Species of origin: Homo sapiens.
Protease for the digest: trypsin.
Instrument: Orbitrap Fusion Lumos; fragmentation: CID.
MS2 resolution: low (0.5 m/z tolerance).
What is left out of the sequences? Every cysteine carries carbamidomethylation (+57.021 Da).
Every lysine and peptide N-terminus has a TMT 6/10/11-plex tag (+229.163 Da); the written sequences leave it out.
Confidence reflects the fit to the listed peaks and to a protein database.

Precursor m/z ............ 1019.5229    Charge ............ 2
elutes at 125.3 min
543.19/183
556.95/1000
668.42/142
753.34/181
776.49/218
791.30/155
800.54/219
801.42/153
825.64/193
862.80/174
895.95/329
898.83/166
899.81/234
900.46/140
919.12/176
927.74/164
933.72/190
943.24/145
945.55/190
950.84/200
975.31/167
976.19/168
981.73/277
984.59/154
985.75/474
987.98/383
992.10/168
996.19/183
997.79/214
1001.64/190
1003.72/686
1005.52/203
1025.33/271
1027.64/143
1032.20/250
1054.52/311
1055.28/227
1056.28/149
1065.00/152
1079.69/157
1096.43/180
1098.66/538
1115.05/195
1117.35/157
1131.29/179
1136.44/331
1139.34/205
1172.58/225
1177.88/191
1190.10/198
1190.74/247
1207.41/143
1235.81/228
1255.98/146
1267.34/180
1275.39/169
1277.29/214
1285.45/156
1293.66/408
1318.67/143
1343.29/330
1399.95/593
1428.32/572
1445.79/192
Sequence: ESFCITSFLCSTK, 90%
Modified residues: only the fixed ones; Formula: C84[13C]8H146N18[15N]2O27S2; Theoretical neutral mass: 2037.0317 Da; Mass error: -0.2 ppm; Cleavages seen: 4 of 12; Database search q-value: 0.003; Protein match: Dedicator of cytokinesis protein 4 (DOCK4, Q8N1I0); Position in protein: 565-577; Protein's organism: Homo sapiens; Measured neutral mass: 2037.031 Da; Order not fixed by the main ion series: E1-F3, T6-S7, F8-K13
Matched peaks: 753.34 = b4, 984.59 = y6, 1054.52 = b7, 1172.58 = y8, 1445.79 = y10